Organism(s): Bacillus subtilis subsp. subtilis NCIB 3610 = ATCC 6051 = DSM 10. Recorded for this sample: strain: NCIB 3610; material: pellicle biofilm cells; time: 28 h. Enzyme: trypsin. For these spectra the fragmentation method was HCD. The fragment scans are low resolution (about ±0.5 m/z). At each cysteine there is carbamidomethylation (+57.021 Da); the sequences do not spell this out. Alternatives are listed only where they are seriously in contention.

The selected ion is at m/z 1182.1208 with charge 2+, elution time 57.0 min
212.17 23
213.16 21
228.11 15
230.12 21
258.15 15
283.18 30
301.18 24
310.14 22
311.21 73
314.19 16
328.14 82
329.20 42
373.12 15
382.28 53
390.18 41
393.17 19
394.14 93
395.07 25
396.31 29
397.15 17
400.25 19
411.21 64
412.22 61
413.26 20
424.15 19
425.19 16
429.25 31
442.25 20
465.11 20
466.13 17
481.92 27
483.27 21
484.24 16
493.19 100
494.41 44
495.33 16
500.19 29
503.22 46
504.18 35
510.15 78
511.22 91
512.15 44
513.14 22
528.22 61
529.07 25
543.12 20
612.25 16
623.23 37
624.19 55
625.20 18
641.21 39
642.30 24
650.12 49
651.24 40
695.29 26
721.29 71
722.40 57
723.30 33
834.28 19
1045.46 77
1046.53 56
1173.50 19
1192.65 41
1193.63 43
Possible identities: {"QAQTVIVGTGTDFPNIAFLNEK": 0.99}
Modifications: none; Precursor error: +4.3 ppm; Matched intensity: 40%; Backbone bonds with an ion: 10 of 21; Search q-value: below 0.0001; Precursor neutral mass: 2362.227 Da; Stretches of unproven order: Q1-Q3, V7-D12, P14-N15, A17-F18, N20-K22
Explained peaks: 258.15 = y2-H2O; 310.14 = b3-H2O; 328.14 = b3; 373.12 = y3-NH3; 390.18 = y3; 411.21 = b4-H2O; 429.25 = b4; 500.19 = a5; 503.22 = y4; 510.15 = b5-H2O; 511.22 = b5-NH3; 528.22 = b5; 529.07 = b5 isotope; 623.23 = b6-H2O; 641.21 = b6; 721.29 = y6; 834.28 = y7; 1045.46 = y9; 1046.53 = y9 isotope; 1192.65 = y10